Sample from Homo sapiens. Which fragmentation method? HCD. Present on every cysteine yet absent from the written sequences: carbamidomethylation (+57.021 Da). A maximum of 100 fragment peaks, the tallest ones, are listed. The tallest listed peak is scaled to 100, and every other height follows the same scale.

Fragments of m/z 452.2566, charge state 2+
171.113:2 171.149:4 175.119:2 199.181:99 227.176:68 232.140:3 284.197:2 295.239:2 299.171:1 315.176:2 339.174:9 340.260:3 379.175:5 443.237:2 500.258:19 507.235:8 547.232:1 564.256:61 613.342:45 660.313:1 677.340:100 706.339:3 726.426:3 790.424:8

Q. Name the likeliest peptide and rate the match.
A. ILLGQM[Oxidation]GR
Probability correct: 0.99

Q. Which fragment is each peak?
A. {"171.113": "int LG", "175.119": "y1", "199.181": "a2", "227.176": "b2", "232.140": "y2", "284.197": "int LLG", "299.171": "int LGQ", "315.176": "y3-CH4SO", "339.174": "y6 2+", "340.260": "b3", "379.175": "y3", "443.237": "y4-CH4SO", "500.258": "y5-CH4SO", "507.235": "y4", "547.232": "y5-NH3", "564.256": "y5", "613.342": "y6-CH4SO", "660.313": "y6-NH3", "677.340": "y6", "726.426": "y7-CH4SO", "790.424": "y7"}